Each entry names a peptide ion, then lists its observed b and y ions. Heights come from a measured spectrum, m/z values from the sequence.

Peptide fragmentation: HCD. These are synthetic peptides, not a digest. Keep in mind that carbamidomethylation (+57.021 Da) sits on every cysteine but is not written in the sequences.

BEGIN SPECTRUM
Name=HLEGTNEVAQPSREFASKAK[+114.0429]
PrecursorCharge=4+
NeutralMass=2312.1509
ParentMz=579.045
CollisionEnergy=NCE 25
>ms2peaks
1. [251.150,2] "b2"
2. [261.156,2] "y1"
3. [332.193,2] "y2"
4. [380.193,1] "b3"
5. [391.177,20] "b7(2+)"
6. [412.223,4] "y10(3+)"
7. [437.214,1] "b4"
8. [440.712,14] "b8(2+)"
9. [454.909,1] "y11(3+)"
10. [476.230,7] "b9(2+)"
11. [478.588,1] "y12(3+)"
12. [511.611,2] "y13(3+)"
13. [538.262,4] "b5"
14. [547.320,2] "y4"
15. [569.304,1] "y9(2+)"
16. [617.831,89] "y10(2+)"
17. [652.305,13] "b6"
18. [681.860,28] "y11(2+)"
19. [717.378,100] "y12(2+)"
20. [766.913,17] "y13(2+)"
21. [774.874,2] "b14(2+)"
22. [781.348,51] "b7"
23. [831.434,3] "y14(2+)"
24. [880.416,11] "b8"
25. [951.453,5] "b9"
END SPECTRUM

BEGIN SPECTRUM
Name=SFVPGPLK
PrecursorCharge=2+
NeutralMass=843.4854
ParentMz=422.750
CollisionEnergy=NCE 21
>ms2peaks
1. [147.113,1] "y1"
2. [235.108,60] "b2"
3. [256.166,2] "y5(2+)"
4. [305.700,5] "y6(2+)"
5. [334.176,17] "b3"
6. [357.250,2] "y3"
7. [414.271,3] "y4"
8. [511.324,100] "y5"
9. [610.392,39] "y6"
END SPECTRUM

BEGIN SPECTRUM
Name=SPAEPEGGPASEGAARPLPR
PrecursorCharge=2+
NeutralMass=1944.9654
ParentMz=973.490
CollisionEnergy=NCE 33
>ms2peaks
1. [175.119,3] "y1"
2. [185.092,5] "b2"
3. [256.129,12] "b3"
4. [272.172,5] "y2"
5. [385.172,13] "b4"
6. [482.309,14] "y4"
7. [611.267,2] "b6"
8. [611.339,2] "y12(2+)"
9. [639.849,3] "y13(2+)"
10. [668.360,35] "y14(2+)"
11. [725.310,4] "b8"
12. [781.408,100] "y16(2+)"
13. [837.505,11] "y8"
14. [837.908,1] "b18(2+)"
15. [845.929,10] "y17(2+)"
16. [881.448,19] "y18(2+)"
17. [929.974,6] "y19(2+)"
18. [1053.580,2] "y10"
19. [1109.475,3] "b12"
20. [1221.670,3] "y12"
21. [1335.713,3] "y14"
22. [1464.671,3] "b16"
23. [1561.808,5] "y16"
END SPECTRUM

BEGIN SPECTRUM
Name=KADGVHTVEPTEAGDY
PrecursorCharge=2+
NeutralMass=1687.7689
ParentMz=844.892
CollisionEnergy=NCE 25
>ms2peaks
1. [182.081,14] "y1"
2. [200.139,3] "b2"
3. [297.108,13] "y2"
4. [315.166,8] "b3"
5. [354.130,6] "y3"
6. [425.167,15] "y4"
7. [469.241,2] "b9(2+)"
8. [471.256,10] "b5"
9. [517.767,3] "b10(2+)"
10. [554.209,6] "y5"
11. [568.291,5] "b11(2+)"
12. [608.315,15] "b6"
13. [632.812,34] "b12(2+)"
14. [655.257,2] "y6"
15. [668.331,53] "b13(2+)"
16. [696.841,27] "b14(2+)"
17. [709.363,8] "b7"
18. [752.310,49] "y7"
19. [754.355,100] "b15(2+)"
20. [808.431,30] "b8"
21. [881.352,15] "y8"
22. [937.474,63] "b9"
23. [980.421,2] "y9"
24. [1034.526,2] "b10"
25. [1081.468,4] "y10"
26. [1135.574,7] "b11"
27. [1218.527,4] "y11"
28. [1264.617,12] "b12"
29. [1335.654,5] "b13"
30. [1374.617,3] "y13"
31. [1392.675,1] "b14"
END SPECTRUM

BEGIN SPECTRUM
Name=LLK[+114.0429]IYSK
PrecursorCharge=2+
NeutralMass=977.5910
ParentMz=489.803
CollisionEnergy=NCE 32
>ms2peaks
1. [147.113,24] "y1"
2. [227.175,16] "b2"
3. [234.145,28] "y2"
4. [397.208,37] "y3"
5. [433.261,18] "y6(2+)"
6. [469.313,24] "b3"
7. [510.292,27] "y4"
8. [752.430,100] "y5"
9. [865.514,49] "y6"
END SPECTRUM

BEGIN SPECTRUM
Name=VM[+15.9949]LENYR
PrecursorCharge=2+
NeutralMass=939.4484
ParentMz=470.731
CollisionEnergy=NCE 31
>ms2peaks
1. [175.119,12] "y1"
2. [247.111,17] "b2"
3. [338.182,4] "y2"
4. [347.680,1] "y5(2+)"
5. [360.195,2] "b3"
6. [421.197,7] "y6(2+)"
7. [452.225,17] "y3"
8. [581.268,29] "y4"
9. [694.352,100] "y5"
10. [841.387,17] "y6"
END SPECTRUM

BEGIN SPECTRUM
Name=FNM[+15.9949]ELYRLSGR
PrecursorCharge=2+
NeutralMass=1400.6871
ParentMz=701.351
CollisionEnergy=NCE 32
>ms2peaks
1. [175.119,99] "y1"
2. [232.140,21] "y2"
3. [262.119,100] "b2"
4. [319.172,39] "y3"
5. [409.154,21] "b3"
6. [432.257,61] "y4"
7. [432.756,96] "y7(2+)"
8. [497.277,29] "y8(2+)"
9. [538.197,22] "b4"
10. [570.795,20] "y9(2+)"
11. [627.817,25] "y10(2+)"
12. [970.445,10] "b7"
13. [1227.583,15] "b10"
END SPECTRUM

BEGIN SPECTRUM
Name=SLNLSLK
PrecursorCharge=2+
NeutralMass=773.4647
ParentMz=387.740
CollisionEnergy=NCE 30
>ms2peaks
1. [147.113,15] "y1"
2. [201.123,22] "b2"
3. [260.197,16] "y2"
4. [315.166,13] "b3"
5. [344.224,1] "y6(2+)"
6. [347.229,31] "y3"
7. [428.250,2] "b4"
8. [460.313,17] "y4"
9. [574.356,100] "y5"
10. [687.440,9] "y6"
END SPECTRUM

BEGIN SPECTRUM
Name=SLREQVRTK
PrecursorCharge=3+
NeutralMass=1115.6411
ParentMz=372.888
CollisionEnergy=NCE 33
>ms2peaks
1. [147.113,87] "y1"
2. [201.123,25] "b2"
3. [248.160,13] "y2"
4. [357.224,21] "b3"
5. [404.262,31] "y3"
6. [435.251,21] "b7(2+)"
7. [458.770,81] "y7(2+)"
8. [485.775,13] "b8(2+)"
9. [486.267,29] "b4"
10. [515.312,100] "y8(2+)"
11. [614.326,36] "b5"
12. [631.389,15] "y5"
13. [760.431,18] "y6"
END SPECTRUM

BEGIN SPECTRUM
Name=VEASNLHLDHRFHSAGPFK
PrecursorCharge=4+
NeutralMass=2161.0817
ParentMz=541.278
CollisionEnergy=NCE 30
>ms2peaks
1. [147.113,11] "y1"
2. [229.118,25] "b2"
3. [300.155,1] "b3"
4. [391.234,1] "y3"
5. [448.255,4] "y4"
6. [516.932,7] "y13(3+)"
7. [523.780,3] "y9(2+)"
8. [554.627,3] "y14(3+)"
9. [592.310,100] "y10(2+)"
10. [606.325,4] "y6"
11. [621.652,17] "y16(3+)"
12. [645.331,86] "y17(3+)"
13. [649.823,8] "y11(2+)"
14. [688.345,41] "y18(3+)"
15. [706.365,18] "y12(2+)"
16. [751.373,18] "b7"
17. [774.895,28] "y13(2+)"
18. [831.437,6] "y14(2+)"
19. [886.435,3] "b16(2+)"
20. [888.458,5] "y15(2+)"
21. [890.452,3] "y8"
22. [931.974,7] "y16(2+)"
END SPECTRUM